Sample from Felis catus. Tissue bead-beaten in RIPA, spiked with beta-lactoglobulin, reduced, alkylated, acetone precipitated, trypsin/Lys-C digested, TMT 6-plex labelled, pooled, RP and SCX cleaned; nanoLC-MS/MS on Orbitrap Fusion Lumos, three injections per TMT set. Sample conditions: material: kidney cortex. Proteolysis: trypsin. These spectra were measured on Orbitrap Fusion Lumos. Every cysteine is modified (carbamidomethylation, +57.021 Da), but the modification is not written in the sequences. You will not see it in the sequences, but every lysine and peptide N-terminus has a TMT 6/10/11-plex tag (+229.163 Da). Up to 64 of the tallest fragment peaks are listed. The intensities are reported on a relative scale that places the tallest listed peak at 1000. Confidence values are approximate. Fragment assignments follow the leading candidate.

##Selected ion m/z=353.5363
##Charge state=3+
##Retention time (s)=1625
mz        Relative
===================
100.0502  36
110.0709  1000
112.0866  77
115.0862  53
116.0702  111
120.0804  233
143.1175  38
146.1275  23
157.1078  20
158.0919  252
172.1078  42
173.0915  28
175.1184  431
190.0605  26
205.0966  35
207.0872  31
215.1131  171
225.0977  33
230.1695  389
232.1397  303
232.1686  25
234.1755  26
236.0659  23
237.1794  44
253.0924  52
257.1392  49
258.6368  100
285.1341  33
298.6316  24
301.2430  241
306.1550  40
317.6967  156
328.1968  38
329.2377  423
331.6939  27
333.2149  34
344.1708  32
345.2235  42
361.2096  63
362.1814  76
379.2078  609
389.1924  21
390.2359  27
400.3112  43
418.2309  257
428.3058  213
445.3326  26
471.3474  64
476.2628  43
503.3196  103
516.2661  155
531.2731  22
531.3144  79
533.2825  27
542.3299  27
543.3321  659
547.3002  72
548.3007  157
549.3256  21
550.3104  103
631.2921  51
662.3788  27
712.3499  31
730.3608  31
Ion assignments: y1 at 175.12, y2 at 232.14, y3 at 379.21, y4 at 516.27, y4^2 at 258.64, y5 at 631.29, y6 at 730.36, b1 at 329.24, b2 at 428.31, b3 at 543.33, y1-H2O at 157.11, y1-NH3 at 158.09, y2-NH3 at 215.11, y3-NH3 at 362.18, y6-H2O at 712.35, b4-H2O at 662.38, b4-H2O^2 at 331.69, a1 at 301.24, a2 at 400.31, int(FG) at 205.10, int(DH-CO) at 225.10, int(DH) at 253.09, int(HF-CO) at 257.14, int(HF) at 285.13, imm H at 110.07, imm R-NH3 at 112.09, imm F at 120.08, tag ion at 230.17
ID: VVDHFGR
ID confidence: secure, 99%
PTMs: only the fixed ones
Share of listed intensity explained: 74%
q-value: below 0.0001
Residues the ladder does not order: none